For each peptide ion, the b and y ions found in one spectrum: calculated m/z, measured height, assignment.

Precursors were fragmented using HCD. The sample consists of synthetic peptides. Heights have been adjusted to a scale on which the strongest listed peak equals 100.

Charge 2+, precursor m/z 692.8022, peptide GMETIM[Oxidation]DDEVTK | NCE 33
147.113	23	y1
189.069	74	b2
248.160	59	y2
318.112	23	b3
347.229	18	y3
419.159	24	b4
427.184	7	y7++
476.271	19	y4
483.726	18	y8++
532.244	3	b5
534.250	3	y9++
591.298	23	y5
706.325	49	y6
853.361	100	y7
966.445	38	y8
1067.493	41	y9
1196.535	15	y10

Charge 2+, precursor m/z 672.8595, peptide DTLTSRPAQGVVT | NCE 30
120.066	18	y1
217.082	24	b2
219.134	57	y2
330.166	9	b3
431.214	7	b4
485.751	3	b9++
514.262	48	b10++
563.796	24	b11++
613.330	17	b12++
671.372	7	y7
674.347	29	b6
827.473	4	y8
842.437	9	b8
914.505	15	y9
970.495	17	b9
1015.553	22	y10
1027.517	69	b10
1126.585	100	b11
1128.637	5	y11
1225.654	6	b12

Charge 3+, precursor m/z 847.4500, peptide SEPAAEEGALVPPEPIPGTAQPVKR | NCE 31
175.119	4	y1
217.082	5	b2
314.135	2	b3
385.172	2	b4
456.209	2	b5
477.280	29	y9++
499.335	5	y4
582.348	3	y11++
585.251	1	b6
627.394	2	y5
695.396	4	y13++
698.431	2	y6
714.294	1	b7
743.922	100	y14++
793.457	2	y15++
799.478	1	y7
842.353	4	b9
856.500	4	y8
953.553	45	y9
955.437	2	b10
1054.505	2	b11
1066.637	2	y10
1163.690	13	y11
1292.732	2	y12
1389.785	5	y13
1486.838	14	y14